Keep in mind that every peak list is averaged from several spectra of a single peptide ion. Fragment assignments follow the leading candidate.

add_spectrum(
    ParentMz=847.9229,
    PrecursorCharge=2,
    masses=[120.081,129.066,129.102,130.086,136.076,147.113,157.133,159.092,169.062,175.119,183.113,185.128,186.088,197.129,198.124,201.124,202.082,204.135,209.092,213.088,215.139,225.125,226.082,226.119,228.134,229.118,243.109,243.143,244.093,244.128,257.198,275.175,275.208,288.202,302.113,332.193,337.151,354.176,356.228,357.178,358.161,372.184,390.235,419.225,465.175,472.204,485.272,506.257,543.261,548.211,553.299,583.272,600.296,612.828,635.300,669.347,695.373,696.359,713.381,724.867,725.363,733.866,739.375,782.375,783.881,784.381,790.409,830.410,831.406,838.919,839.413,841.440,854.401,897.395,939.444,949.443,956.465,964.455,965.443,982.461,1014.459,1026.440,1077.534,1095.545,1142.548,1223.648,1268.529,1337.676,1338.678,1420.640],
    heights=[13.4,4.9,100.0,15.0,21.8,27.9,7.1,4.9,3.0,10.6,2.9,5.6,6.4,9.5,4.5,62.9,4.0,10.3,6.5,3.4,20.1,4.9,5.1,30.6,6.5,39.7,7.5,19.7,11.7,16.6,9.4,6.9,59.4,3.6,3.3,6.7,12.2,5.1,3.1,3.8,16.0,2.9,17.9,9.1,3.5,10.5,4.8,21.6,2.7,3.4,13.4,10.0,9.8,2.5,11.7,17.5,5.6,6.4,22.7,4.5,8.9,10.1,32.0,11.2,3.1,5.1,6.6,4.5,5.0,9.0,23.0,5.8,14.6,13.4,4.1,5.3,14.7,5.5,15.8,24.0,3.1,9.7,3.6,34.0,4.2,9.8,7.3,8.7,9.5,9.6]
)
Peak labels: 147.11 is y_1 +K | 275.21 is y_2 +K | 390.24 is y_3 +D | 553.30 is y_4 +Y | 739.38 is y_5 +W | 854.40 is y_6 +D | 982.46 is y_7 +Q | 1095.55 is y_8 +I | 1223.65 is y_9 +K | 1337.68 is y_10 +N | 669.35 is y_10++ | 733.87 is y_11++ +E | 790.41 is y_12++ +L | 229.12 is b_2 +DL | 358.16 is b_3 +E | 472.20 is b_4 +N | 600.30 is b_5 +K | 713.38 is b_6 +I | 841.44 is b_7 +Q | 956.47 is b_8 +D | 1142.55 is b_9 +W | 1420.64 is b_11 +YD | 129.10 is y_1-H2O | 130.09 is y_1-NH3 | 257.20 is y_2-H2O | 964.46 is y_7-H2O | 965.44 is y_7-NH3 | 1077.53 is y_8-H2O | 724.87 is y_11-H2O++ | 583.27 is b_5-NH3 | 695.37 is b_6-H2O | 696.36 is b_6-NH3 | 939.44 is b_8-NH3 | 201.12 is a_2 | 838.92 is precursor-H2O++ | 839.41 is precursor-NH3++ | 226.08 is int. EN-H2O | 243.14 is int. NK | 244.09 is int. EN | 244.13 is int. DK | 302.11 is int. DW | 354.18 is int. ENK-H2O | 356.23 is int. NKI | 357.18 is int. LEN | 372.18 is int. ENK | 465.18 is int. DWY | 485.27 is int. LENK | 543.26 is int. IQDW | 136.08 is immonium Y | 159.09 is immonium W | 1338.68 is y_10 13C
Peptide call: DLENKIQDWYDKK
ID confidence: 0.99
PTMs: none | Explained intensity: 72% | Protein's organism: Homo sapiens

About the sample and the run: The sample was taken from Homo sapiens. The fragmentation method was HCD.